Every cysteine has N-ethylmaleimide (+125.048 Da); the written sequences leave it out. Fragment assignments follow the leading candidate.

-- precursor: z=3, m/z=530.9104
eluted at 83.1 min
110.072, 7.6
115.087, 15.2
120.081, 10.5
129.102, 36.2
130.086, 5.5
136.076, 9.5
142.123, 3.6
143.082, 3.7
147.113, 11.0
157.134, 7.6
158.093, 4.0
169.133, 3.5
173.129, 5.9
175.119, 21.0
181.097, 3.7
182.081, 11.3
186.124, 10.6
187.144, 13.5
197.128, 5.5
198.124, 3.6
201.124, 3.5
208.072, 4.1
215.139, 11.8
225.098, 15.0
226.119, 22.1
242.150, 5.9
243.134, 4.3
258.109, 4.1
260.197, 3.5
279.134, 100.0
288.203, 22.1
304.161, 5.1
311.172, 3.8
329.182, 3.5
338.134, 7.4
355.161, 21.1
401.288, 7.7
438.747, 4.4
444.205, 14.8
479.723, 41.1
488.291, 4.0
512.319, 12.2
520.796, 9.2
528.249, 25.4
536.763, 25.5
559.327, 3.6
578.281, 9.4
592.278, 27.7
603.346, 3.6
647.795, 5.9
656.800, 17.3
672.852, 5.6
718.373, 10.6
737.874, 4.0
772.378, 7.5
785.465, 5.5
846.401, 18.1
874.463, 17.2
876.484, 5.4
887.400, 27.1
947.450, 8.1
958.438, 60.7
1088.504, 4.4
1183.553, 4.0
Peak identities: imm(H) 110.072, imm(Y) 136.076, y(1) 182.081, internal PQ-CO 198.124, b(2) 225.098, internal PQ 226.119, internal QE 258.109, y(2) 279.134, internal PQE 355.161, b(7)++ 444.205, b(8)++ 479.723, b(9)++ 528.249, b(10)++ 592.278, b(11)-H2O++ 647.795, b(11)++ 656.800, b(6) 772.378, b(7) 887.400, b(8) 958.438, b(10) 1183.553
Best match: SHYRDLDAPQEPY, confident, 99%
PTMs: none
Error: -1.0 ppm
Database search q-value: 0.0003
Organism: Drosophila melanogaster
Residues the ladder does not order: S1-H2, Y3-L6

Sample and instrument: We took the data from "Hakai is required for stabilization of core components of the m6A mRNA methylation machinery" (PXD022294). Sampled organism(s): Drosophila melanogaster. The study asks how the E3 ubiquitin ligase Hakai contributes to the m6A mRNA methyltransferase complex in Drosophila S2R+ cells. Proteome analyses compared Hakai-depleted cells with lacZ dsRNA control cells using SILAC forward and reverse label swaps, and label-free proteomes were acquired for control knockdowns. The sample: strain: S2R+; material: cells; genotype: control knockdown (lacZ dsRNA). Digestion was done with trypsin. Spectra from Q Exactive Plus, fragmentation method HCD.